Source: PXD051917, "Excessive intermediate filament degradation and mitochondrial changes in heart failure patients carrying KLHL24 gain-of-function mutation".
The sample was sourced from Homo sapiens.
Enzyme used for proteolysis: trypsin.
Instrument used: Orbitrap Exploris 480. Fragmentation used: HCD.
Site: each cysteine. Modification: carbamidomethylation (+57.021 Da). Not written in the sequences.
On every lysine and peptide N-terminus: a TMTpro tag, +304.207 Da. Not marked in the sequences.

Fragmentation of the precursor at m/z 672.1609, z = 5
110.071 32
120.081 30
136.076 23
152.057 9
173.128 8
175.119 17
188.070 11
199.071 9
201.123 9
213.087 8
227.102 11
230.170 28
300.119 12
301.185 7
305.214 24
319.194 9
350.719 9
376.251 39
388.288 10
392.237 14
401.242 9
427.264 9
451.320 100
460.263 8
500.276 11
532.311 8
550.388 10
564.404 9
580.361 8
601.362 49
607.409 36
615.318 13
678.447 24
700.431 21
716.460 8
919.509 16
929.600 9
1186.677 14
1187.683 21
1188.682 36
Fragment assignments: {"y1": 451.32, "y2": 550.39, "y3": 607.41, "y4": 678.45, "b1": 376.25, "b3": 601.36, "b4": 700.43, "whole tag": 305.21}
Candidate peptides:
#1 APQVTESIESSELVTTCQAETLAGVK: 90%
Mods: only the fixed ones | Share of listed intensity explained: 41% | Cleavages seen: 7 of 25 | Protein: A-kinase anchor protein 12 (AKAP12, Q02952) | Location: 1123-1148 | Protein's organism: Homo sapiens | Measured neutral mass: 3355.768 Da | Stretches of unproven order: P2-Q3, T5-L22